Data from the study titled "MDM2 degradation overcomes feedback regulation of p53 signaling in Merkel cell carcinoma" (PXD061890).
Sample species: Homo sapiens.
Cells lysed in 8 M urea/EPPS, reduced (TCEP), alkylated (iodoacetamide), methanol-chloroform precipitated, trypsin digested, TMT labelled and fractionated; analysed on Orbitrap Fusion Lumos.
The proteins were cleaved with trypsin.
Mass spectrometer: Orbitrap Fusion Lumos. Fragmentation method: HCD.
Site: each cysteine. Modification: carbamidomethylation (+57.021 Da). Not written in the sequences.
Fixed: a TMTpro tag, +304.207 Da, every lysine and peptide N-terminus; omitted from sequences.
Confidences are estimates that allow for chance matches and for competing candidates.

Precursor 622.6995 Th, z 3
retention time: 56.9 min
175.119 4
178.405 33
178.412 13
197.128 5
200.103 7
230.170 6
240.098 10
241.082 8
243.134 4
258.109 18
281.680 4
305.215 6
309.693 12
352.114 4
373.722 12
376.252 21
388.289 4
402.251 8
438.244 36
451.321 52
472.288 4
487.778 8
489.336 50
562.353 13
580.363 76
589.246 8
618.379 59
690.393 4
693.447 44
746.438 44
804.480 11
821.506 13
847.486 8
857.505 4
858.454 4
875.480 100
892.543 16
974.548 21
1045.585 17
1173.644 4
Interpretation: ALEQEVAQLEK [99%]
Modified residues: only the fixed ones
Precursor error: +0.6 ppm
Intensity explained: 79%
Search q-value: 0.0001
Organism: Homo sapiens
Neutral mass: 1865.077 Da
Stretches of unproven order: none
What each peak is: 451.32 y1, 580.36 y2, 693.45 y3, 821.51 y4, 892.54 y5, 376.25 b1, 489.34 b2, 618.38 b3, 746.44 b4, 875.48 b5, 974.55 b6, 1045.59 b7, 1173.64 b8, 562.35 y2-H2O, 281.68 y2-H2O^2, 804.48 y4-NH3, 402.25 y4-H2O^2, 858.45 b5-NH3, 847.49 a5, 200.10 int. AQ, 240.10 int. EQ-H2O, 243.13 int. LE, 258.11 int. EQ, 305.22 tag ion